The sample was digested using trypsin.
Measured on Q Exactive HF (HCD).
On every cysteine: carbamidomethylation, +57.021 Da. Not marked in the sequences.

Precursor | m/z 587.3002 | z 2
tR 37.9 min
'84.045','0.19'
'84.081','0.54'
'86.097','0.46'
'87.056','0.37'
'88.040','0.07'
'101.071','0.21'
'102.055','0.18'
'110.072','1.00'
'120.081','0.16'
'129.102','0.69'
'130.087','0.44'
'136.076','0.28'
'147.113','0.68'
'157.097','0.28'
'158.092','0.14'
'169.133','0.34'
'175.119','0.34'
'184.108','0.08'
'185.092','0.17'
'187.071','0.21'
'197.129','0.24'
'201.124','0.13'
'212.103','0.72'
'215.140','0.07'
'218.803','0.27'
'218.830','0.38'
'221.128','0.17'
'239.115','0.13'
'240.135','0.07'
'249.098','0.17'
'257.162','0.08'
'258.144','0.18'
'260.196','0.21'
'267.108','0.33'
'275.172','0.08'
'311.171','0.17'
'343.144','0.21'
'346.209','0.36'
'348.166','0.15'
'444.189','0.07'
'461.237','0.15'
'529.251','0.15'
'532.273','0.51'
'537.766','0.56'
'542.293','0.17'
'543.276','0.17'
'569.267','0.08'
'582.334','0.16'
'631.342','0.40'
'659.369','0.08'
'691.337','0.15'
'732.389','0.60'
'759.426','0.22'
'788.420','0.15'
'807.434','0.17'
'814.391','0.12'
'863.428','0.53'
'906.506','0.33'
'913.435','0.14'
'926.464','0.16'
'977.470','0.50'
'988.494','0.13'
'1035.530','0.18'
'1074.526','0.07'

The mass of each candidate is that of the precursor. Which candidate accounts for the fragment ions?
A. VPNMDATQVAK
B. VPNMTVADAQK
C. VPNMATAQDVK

Answer: B
In terms of matched b and y ions, the counts are 8 for A, 13 for B and 8 for C.

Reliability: almost certain
Ion assignments: 84.045: imm(Q-17), 84.081: imm(K-17), 87.056: imm(N), 88.040: imm(D), 101.071: imm(Q), 129.102: y1-18, 130.087: y1-17, 147.113: y1, 169.133: a2, 197.129: b2, 257.162: y2-18, 258.144: y2-17, 275.172: y2, 311.171: b3, 343.144: internal-PNM, 346.209: y3, 444.189: internal-PNMT, 461.237: y4, 529.251: y10-17^2+, 532.273: y5, 537.766: y10^2+, 631.342: y6, 732.389: y7, 863.428: y8, 977.470: y9, 1074.526: y10